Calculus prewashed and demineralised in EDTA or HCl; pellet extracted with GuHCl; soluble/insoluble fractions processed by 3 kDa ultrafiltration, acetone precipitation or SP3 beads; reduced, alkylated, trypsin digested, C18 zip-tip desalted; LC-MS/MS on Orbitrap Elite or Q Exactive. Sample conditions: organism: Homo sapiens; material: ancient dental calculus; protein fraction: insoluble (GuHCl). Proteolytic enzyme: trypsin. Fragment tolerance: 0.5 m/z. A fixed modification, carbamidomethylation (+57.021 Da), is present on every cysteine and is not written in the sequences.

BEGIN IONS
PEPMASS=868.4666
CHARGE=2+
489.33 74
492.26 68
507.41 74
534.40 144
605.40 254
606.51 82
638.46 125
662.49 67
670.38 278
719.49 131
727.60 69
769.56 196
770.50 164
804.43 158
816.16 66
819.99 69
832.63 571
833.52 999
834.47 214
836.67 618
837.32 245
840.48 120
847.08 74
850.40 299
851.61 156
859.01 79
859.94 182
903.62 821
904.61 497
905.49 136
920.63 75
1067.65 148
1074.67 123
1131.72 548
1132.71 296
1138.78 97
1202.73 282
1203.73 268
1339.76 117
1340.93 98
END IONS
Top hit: VAIIHAGGLAPGM(+15.99)NTAAR
Probability: 0.85
Alternatives: VAIIHAGGLAP(+15.99)GMNTAAR (0.05)
Elemental formula: C74H126N24O22S
Monoisotopic mass: 1734.9199 Da
Intensity explained: 58%
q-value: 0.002
Precursor neutral mass: 1734.919 Da
Annotation, assuming the first: y8 at 833.52, y11 at 1074.67, y12 at 1131.72, y13 at 1202.73, y14 at 1339.76, y14²⁺ at 670.38, b5 at 534.40, b6 at 605.40, b7 at 662.49, b8 at 719.49, b9 at 832.63, b10 at 903.62, b6+i at 606.51, y8+i at 834.47, y12+i at 1132.71, y13+i at 1203.73, y14+i at 1340.93